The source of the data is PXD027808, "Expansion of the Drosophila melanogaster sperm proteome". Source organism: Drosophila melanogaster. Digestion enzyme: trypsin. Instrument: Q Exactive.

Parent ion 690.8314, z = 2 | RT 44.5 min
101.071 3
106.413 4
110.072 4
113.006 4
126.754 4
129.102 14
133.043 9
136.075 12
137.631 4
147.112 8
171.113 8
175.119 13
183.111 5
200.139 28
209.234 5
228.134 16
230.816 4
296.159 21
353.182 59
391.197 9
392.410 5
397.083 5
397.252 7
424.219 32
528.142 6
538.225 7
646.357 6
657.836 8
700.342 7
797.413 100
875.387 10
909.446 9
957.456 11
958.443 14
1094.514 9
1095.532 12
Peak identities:
- 147.11: y1 +K
- 397.25: y3 +HI
- 797.41: y7
- 957.46: y8 +C(cam)
- 296.16: b3 +(pyro)-QAL
- 353.18: b4 +G
- 424.22: b5 +A
- 129.10: y1-H2O
- 171.11: internal-LG
- 538.23: internal-PSSEH
- 101.07: Imm-Q
- 110.07: Imm-H
- 133.04: Imm-C(cam)
Possible sequences:
1) (pyro)-QALGAC(cam)PSSEHIK (confidence 99%)
Modified residues: cyclisation to pyroglutamate on the N-terminus and carbamidomethylation on C6; Matched intensity: 59%; Backbone bonds with an ion: 6 of 12; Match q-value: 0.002; Observed mass: 1379.648 Da; Stretches of unproven order: Q1-L3, P7-E10, H11-I12